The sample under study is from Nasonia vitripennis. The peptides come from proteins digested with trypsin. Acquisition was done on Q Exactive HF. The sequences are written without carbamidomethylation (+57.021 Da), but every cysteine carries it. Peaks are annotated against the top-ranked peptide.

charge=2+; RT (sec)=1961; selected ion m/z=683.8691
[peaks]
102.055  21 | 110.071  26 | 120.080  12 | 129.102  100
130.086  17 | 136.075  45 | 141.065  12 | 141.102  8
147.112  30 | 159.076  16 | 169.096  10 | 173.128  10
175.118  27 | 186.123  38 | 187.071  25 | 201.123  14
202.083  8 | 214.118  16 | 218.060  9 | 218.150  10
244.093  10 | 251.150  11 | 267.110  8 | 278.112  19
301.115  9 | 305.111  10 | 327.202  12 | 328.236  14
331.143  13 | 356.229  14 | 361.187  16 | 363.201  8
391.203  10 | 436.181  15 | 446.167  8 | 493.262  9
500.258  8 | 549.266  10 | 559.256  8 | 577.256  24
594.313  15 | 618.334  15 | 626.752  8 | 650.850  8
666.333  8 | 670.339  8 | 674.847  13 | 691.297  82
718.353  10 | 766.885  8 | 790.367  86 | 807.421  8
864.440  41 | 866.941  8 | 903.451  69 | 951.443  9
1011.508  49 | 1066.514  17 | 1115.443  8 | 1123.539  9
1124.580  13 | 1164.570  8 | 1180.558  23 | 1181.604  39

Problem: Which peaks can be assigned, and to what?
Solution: 120.080: imm F, 129.102: y1-18, 130.086: y1-17, 147.112: y1, 169.096: b2-17, 186.123: b2, 201.123: y2-17, 218.150: y2, 328.236: a4, 356.229: b4, 493.262: y5, 594.313: y6, 807.421: y8, 864.440: y9, 1011.508: y10, 1124.580: y11, 1164.570: y12-17, 1181.604: y12

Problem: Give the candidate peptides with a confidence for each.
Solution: GKGLFGNVTSSTAK
Estimated confidence: confident
Apparently also in the isolation window: GEGGYLVNSEGER (2+), giving 175.118: y1, 187.071: b2, 244.093: b3, 301.115: b4, 577.256: b6, 691.297: y6, 790.367: b8, 903.451: y8, 1066.514: y9, 1123.539: y10, 1180.558: y11